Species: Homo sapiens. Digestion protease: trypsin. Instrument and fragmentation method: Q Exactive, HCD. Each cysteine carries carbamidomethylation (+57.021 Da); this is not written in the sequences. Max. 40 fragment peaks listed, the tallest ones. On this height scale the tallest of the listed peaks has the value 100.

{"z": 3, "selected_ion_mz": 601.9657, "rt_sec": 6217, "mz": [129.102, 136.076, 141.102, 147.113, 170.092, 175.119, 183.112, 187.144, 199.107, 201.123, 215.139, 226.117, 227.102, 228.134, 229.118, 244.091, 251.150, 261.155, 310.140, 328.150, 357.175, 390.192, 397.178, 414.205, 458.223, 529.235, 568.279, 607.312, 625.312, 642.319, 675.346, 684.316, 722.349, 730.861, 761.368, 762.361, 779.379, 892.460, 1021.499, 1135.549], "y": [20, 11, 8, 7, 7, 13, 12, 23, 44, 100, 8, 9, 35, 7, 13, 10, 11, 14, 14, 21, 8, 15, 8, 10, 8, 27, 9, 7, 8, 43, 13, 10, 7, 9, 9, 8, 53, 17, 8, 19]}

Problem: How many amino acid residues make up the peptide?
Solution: Its length is 15 residues.

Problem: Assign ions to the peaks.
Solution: 147.113 is y1+ +K, 261.155 is y2+ +N, 414.205 is y3+ +H(ox), 529.235 is y4+ +D, 642.319 is y5+ +L, 779.379 is y6+ +H, 390.192 is y6++, 892.460 is y7+ +L, 1021.499 is y8+ +E, 1135.549 is y9+ +N, 568.279 is y9++, 675.346 is y11++ +TL, 229.118 is b2+ +DL, 129.102 is y1-H2O+, 397.178 is y3-NH3+, 761.368 is y6-H2O+, 730.861 is y12-H2O++, 201.123 is a2+, 187.144 is internal TL-CO, 199.107 is internal PE-CO, 215.139 is internal TL, 227.102 is internal PE, 228.134 is internal LN, 244.091 is internal NE, 251.150 is internal LH, 310.140 is internal PET-H2O, 328.150 is internal PET, 357.175 is internal LNE, 458.223 is internal ETLN, 684.316 is internal PETLNE

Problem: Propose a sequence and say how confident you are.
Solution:
- DLPETLNELHLDH(ox)NK: 0.90